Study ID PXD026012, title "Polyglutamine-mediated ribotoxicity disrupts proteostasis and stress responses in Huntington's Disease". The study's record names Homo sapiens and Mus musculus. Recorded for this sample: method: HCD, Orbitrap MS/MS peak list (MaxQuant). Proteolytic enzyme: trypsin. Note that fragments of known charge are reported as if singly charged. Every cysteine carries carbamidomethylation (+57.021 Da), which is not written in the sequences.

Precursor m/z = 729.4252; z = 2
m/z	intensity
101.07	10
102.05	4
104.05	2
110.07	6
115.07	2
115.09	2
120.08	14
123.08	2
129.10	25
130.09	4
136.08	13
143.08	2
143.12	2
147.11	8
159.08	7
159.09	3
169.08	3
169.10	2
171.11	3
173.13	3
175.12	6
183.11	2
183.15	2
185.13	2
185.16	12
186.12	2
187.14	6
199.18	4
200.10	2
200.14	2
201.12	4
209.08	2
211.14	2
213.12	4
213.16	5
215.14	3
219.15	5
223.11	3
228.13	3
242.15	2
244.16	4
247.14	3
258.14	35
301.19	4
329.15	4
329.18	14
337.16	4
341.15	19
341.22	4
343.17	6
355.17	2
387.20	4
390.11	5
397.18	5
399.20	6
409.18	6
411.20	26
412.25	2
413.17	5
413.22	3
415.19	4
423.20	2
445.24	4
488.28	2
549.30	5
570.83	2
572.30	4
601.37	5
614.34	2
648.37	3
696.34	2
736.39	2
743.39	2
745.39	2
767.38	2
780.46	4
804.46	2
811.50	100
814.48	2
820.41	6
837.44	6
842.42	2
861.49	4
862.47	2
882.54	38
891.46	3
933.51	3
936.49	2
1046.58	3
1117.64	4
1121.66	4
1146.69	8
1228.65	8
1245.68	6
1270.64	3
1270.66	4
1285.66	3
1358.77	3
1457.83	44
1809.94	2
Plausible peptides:
#1 VLQALEGLKMVEK (confidence 0.99)
Mods: none
Formula: C65H116N16O19S
Theoretical neutral mass: 1456.8323 Da
Precursor mass error: +2.4 ppm
Backbone bonds with an ion: 7 of 12
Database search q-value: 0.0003
Residues the ladder does not order: G7-E12
What each peak is:
m/z 147.11: y1
m/z 804.46: y7
m/z 933.51: y8
m/z 1046.58: y9
m/z 1117.64: y10
m/z 1245.68: y11
m/z 1358.77: y12
m/z 213.16: b2
m/z 341.22: b3
m/z 412.25: b4
m/z 129.10: y1-H2O
m/z 130.09: y1-NH3
m/z 258.14: y2-H2O
m/z 1228.65: y11-NH3
m/z 614.34: y11-H2O++
m/z 185.16: a2
m/z 1457.83: precursor
m/z 101.07: imm Q
m/z 102.05: imm E
m/z 104.05: imm M